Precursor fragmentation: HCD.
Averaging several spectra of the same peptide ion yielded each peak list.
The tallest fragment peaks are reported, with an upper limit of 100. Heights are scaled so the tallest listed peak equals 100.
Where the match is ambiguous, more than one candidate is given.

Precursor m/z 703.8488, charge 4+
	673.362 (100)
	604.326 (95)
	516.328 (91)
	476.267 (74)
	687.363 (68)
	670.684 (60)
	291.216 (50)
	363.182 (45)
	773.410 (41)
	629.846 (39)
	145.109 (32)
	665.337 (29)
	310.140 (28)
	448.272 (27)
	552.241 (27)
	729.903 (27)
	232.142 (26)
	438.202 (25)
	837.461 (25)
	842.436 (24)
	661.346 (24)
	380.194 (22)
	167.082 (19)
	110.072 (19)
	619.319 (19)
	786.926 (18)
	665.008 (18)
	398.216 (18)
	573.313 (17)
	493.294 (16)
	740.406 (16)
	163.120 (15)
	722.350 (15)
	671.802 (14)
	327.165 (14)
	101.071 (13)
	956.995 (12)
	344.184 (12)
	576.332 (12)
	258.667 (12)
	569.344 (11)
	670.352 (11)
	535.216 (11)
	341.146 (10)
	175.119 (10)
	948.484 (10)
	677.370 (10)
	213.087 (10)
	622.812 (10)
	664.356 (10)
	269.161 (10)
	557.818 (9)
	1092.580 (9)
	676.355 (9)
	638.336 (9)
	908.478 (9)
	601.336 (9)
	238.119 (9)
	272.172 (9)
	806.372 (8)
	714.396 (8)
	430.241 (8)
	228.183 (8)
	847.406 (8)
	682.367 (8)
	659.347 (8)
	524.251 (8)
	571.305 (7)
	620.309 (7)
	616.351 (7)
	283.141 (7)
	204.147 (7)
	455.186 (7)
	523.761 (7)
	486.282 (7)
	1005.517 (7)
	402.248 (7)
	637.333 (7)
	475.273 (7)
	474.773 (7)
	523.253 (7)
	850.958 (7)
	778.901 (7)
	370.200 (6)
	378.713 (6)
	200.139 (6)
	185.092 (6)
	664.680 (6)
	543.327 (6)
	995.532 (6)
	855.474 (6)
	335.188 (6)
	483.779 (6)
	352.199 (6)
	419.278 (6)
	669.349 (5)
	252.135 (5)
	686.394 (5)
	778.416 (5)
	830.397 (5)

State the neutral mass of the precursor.
With 1.00728 as the proton mass, (m/z − 1.00728) × 4 = 2811.366 Da.

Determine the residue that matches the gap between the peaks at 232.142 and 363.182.
The interval measures 131.040 and matches methionine (M), residue mass 131.040.

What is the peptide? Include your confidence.
(itraq4)-SMLQTPPDQNLSGSK(itraq4)S(ph)PC(cam)PQK(itraq4)
Certainty: confident

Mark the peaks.
101.071: imm. Q
145.109: tag ion
185.092: internal PD-CO
204.147: a1
213.087: internal PD
232.142: b1
258.667: y3^2
291.216: y1
310.140: internal PPD
327.165: internal QTP
335.188: a2
341.146: internal PDQ
363.182: b2
402.248: y2-NH3
419.278: y2
438.202: internal PPDQ
448.272: a3
455.186: internal PDQN
476.267: b3
516.328: y3
552.241: internal PPDQN
557.818: y7-H3PO4^2
576.332: a4
601.336: y8-H3PO4^2
604.326: b4
629.846: y9-H3PO4^2
673.362: y10-H3PO4^2
676.355: y4
687.363: b5-H2O
722.350: y10^2
729.903: y11-H3PO4^2
773.410: y5
786.926: y12-H3PO4^2
842.436: y6-H3PO4
850.958: y13-H3PO4^2
956.995: y15-H3PO4^2
1005.517: y16-H3PO4^2

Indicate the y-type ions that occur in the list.
y1, y2, y3, y4, y5 and y10.

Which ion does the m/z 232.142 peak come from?
The ion at m/z 232.142 is b1, corresponding to the first residue (S), charge 1+.

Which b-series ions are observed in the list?
b1, b2, b3 and b4.

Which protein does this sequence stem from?
Serine/arginine repetitive matrix protein 2 (Srrm2, Q8BTI8), residues 969 to 989.